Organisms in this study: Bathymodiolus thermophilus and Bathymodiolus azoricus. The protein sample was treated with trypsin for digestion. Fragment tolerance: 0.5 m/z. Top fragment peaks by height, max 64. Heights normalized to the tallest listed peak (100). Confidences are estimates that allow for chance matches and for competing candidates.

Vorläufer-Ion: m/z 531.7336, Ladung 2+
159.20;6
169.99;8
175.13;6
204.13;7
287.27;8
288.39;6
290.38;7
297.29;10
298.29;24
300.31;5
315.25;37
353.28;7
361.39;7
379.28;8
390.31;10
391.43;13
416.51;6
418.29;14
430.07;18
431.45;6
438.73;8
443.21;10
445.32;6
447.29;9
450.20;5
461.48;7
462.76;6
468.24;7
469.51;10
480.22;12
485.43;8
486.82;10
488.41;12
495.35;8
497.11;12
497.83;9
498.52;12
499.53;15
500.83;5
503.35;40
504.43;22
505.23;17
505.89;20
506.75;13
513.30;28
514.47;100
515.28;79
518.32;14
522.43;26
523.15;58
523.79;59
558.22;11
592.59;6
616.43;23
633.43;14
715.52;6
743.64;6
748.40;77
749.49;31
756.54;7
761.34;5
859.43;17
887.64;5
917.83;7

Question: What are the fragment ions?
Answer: 175.13: y1 +R, 290.38: y2 +D, 361.39: y3 +A, 418.29: y4 +G, 633.43: y6 +QS, 748.40: y7 +D, 438.73: y8++ +Q, 315.25: b2 +WQ, 558.22: b4 +DQ, 616.43: y6-NH3, 859.43: y8-NH3, 297.29: b2-H2O, 298.29: b2-NH3, 756.54: b7-NH3, 287.27: a2, 523.15: precursor-H2O++, 749.49: y7 iso1

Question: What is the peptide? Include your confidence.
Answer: {"WQDQSGADR": "99%"}

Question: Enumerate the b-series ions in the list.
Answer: b2 and b4.

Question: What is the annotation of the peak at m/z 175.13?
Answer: The peak at m/z 175.13 is assigned to y1, which represents the last residue (R), charge 1+.

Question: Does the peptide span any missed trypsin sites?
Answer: No missed cleavages.

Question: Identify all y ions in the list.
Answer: y1, y2, y3, y4, y6, y7 and y8.